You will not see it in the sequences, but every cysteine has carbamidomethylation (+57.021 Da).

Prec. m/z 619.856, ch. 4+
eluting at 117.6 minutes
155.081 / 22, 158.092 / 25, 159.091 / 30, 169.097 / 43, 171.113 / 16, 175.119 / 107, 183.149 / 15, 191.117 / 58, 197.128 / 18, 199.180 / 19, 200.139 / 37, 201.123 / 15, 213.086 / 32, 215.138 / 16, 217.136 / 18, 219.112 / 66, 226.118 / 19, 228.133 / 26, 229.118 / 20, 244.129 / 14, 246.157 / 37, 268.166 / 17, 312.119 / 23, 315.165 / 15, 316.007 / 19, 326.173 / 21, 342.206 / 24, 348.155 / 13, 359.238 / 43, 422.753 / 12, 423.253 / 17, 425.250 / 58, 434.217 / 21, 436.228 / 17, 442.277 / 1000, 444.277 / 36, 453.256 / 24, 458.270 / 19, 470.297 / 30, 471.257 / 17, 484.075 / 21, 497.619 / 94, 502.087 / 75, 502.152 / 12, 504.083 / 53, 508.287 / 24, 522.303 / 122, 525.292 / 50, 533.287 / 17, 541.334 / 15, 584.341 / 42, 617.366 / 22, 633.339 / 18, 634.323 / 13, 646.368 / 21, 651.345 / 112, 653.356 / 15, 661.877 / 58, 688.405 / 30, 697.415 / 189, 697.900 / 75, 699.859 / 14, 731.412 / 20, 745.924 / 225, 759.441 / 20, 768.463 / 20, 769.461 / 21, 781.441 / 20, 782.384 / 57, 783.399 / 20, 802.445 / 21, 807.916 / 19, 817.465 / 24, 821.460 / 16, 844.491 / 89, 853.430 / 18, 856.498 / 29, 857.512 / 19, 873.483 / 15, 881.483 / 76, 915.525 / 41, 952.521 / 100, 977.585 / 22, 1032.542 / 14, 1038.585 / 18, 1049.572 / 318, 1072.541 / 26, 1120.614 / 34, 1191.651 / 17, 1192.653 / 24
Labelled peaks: [(175.12, "y1"), (442.28, "y4"), (1038.59, "y10"), (661.88, "y13++"), (745.92, "y15++"), (497.62, "y15+++"), (781.44, "y16++"), (228.13, "b2"), (471.26, "b4"), (584.34, "b5"), (697.42, "b6"), (844.49, "b7"), (422.75, "b7++"), (915.53, "b8"), (458.27, "b8++"), (158.09, "y1-NH3"), (425.25, "y4-NH3"), (653.36, "y6-NH3"), (688.41, "y14-H2O++"), (881.48, "y18-H2O++"), (633.34, "b13-NH3++"), (759.44, "b15-H2O++"), (200.14, "a2"), (155.08, "int. PG"), (169.10, "int. AP"), (171.11, "int. LG"), (191.12, "int. FA-CO"), (197.13, "int. TL-H2O"), (201.12, "int. DL-CO"), (213.09, "int. DP"), (215.14, "int. TL"), (219.11, "int. FA"), (226.12, "int. PAG"), (229.12, "int. DL"), (244.13, "int. KD"), (268.17, "int. PGI"), (326.17, "int. LDP"), (453.26, "int. PAGAR"), (470.30, "int. LKDL")]
Likeliest peptide: NLKDLLFAAPAGARPTLGLDPGIR - fairly high
Mods: none; Elemental formula: C112H186N32O31; Backbone bonds with an ion: 11 of 23; Source protein: Small ribosomal subunit protein bS1 (SPOA0306, Q5LKS3); Residues: 304-327; Protein's organism: Ruegeria pomeroyi; Measured neutral mass: 2475.395 Da

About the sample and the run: Organisms in this study: Alteromonas macleodii and Ruegeria pomeroyi DSS-3. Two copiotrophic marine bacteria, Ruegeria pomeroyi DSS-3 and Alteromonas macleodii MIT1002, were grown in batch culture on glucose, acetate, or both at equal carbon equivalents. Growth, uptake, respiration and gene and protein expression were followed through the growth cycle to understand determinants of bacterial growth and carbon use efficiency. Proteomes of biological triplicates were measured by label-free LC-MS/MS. The protein sample was treated with trypsin for digestion. Mass spectrometer used: Orbitrap Fusion.